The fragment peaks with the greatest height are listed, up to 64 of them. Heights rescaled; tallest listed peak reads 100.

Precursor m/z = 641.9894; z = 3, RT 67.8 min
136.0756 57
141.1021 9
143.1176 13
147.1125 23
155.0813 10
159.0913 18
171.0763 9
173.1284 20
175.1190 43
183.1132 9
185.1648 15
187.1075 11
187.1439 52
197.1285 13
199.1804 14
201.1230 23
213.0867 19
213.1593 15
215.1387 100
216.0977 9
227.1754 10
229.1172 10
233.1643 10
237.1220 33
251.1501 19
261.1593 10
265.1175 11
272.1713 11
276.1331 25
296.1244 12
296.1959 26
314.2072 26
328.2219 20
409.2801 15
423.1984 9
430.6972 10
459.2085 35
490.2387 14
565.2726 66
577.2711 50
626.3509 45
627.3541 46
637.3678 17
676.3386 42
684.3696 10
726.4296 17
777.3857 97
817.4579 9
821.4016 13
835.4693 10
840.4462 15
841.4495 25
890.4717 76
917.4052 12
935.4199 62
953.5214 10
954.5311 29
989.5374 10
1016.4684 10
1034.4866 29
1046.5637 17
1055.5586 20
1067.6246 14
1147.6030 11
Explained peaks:
175.1190,y_1
490.2387,y_3
577.2711,y_4
676.3386,y_5
777.3857,y_6
890.4717,y_7
989.5374,y_8
1046.5637,y_9
1147.6030,y_10
251.1501,b_2
565.2726,b_5
935.4199,b_9
1034.4866,b_10
430.6972,b_8-18^2
917.4052,b_9-18
459.2085,b_9-18^2
1016.4684,b_10-18
296.1959,internal VLT-18
314.2072,internal VLT
159.0913,imm. W
Top hit: HLEANPDTGVLTVSWER
How sure: high, 99%
PTMs: none
Calculated mass: 1922.9486 Da
Share of listed intensity explained: 43%
Bonds covered: 11 of 16
Protein's organism: Homo sapiens
Neutral mass: 1922.946 Da
Stretches of unproven order: H1-L2, E3-N5, P6-D7, W15-E16

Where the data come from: Species: Homo sapiens. The fragmentation method was HCD.